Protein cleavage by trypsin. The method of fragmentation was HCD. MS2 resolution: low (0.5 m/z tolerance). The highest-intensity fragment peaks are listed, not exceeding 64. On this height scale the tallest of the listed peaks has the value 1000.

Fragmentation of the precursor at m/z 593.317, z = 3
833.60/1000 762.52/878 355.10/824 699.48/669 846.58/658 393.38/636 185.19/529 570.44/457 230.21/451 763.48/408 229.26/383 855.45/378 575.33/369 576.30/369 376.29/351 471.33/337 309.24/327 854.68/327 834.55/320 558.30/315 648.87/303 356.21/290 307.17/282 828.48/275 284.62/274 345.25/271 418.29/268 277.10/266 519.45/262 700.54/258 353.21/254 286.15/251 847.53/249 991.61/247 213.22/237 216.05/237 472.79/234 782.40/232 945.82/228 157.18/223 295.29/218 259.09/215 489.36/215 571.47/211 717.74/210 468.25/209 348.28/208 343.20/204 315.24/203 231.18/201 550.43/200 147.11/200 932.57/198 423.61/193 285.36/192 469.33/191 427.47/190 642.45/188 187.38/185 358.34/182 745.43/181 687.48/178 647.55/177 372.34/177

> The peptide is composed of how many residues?
16 residues in total.

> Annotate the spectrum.
147.11 → y1 +K
418.29 → y4 +GLT
519.45 → y5 +T
647.55 → y6 +Q
762.52 → y7 +D
833.60 → y8 +A
932.57 → y9 +V
230.21 → b2 +KT
358.34 → b3 +Q
471.33 → b4 +L
570.44 → b5 +V
699.48 → b6 +E
846.58 → b7 +M[Oxidation]
745.43 → y7-NH3
213.22 → b2-NH3
828.48 → b7-H2O
571.47 → b5+i
700.54 → b6+i
763.48 → y7+i
834.55 → y8+i
847.53 → b7+i

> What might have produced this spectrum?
{"KTQLVEM[Oxidation]VADQTGLTK": "99%"}

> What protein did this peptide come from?
DNA-binding protein HU (hup, Q9RZ89), residues 36 to 51.

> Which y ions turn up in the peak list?
y1, y4, y5, y6, y7, y8 and y9.